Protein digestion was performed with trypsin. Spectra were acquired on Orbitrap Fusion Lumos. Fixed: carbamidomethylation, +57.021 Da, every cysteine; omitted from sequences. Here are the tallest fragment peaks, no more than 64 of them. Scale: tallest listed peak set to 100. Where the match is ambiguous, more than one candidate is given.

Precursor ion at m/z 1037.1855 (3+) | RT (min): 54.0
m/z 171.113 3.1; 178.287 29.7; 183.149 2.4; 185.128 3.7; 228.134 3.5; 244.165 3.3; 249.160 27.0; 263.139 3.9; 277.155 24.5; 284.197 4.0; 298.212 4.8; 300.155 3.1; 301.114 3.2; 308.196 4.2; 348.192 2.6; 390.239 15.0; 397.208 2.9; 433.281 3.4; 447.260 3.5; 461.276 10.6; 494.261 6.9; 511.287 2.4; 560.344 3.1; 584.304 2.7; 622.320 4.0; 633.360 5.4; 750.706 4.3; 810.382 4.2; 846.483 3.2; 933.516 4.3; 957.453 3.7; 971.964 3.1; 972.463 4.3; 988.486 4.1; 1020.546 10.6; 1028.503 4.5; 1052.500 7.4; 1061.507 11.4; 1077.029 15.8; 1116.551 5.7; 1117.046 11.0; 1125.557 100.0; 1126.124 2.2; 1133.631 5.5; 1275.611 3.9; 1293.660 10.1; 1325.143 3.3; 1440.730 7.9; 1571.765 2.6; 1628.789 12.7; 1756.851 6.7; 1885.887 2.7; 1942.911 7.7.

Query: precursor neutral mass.
Computed: 3108.535 Da. Method: (m/z − 1.00728) × 3.

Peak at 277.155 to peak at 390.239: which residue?
The interval measures 113.084 and matches leucine or isoleucine (L/I), residue mass 113.084.

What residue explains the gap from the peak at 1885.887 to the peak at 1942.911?
The residue matching the gap of 57.024 is glycine (G), residue mass 57.021.

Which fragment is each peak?
633.360 -> y5, 846.483 -> y7 +GR, 933.516 -> y8 +S, 1020.546 -> y9 +S, 1133.631 -> y10 +I, 1293.660 -> y11 +C, 1440.730 -> y12 +F, 1571.765 -> y13 +M, 1628.789 -> y14 +G, 1756.851 -> y15 +Q, 1885.887 -> y16 +E, 1942.911 -> y17 +G, 971.964 -> y17²⁺, 1028.503 -> y18²⁺ +L, 1077.029 -> y19²⁺ +P, 1125.557 -> y20²⁺ +P, 1275.611 -> y23²⁺ +EGN, 1325.143 -> y24²⁺ +V, 277.155 -> b2 +YI, 390.239 -> b3 +L, 461.276 -> b4 +A, 560.344 -> b5 +V, 1116.551 -> y20-H2O²⁺, 1117.046 -> y20-NH3²⁺, 249.160 -> a2, 433.281 -> a4, 171.113 -> int AV, 185.128 -> int LA, 284.197 -> int LAV, 298.212 -> int ILA, 300.155 -> int AVE, 301.114 -> int EGN, 308.196 -> int PPL, 397.208 -> int PLGE, 494.261 -> int PPLGE, 622.320 -> int PPLGEQ, 972.463 -> y17²⁺ M+1

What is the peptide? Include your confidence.
1. YILAVEGNPPLGEQGMFCISSGRPFIEK: 0.99

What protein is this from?
Hydrogenase-1 small chain (hyaA, P69739), residues 116 to 143.

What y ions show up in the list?
y5, y7, y8, y9, y10, y11, y12, y13, y14, y15, y16, y17, y18, y19, y20, y23 and y24.

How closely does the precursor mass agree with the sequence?
With a calculated m/z of 1037.1877, the error comes to -2.1 ppm.

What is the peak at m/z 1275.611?
That peak, m/z 1275.611, is y23²⁺: the last 23 residues (EGNPPLGEQGMFCISSGRPFIEK), charge 2+.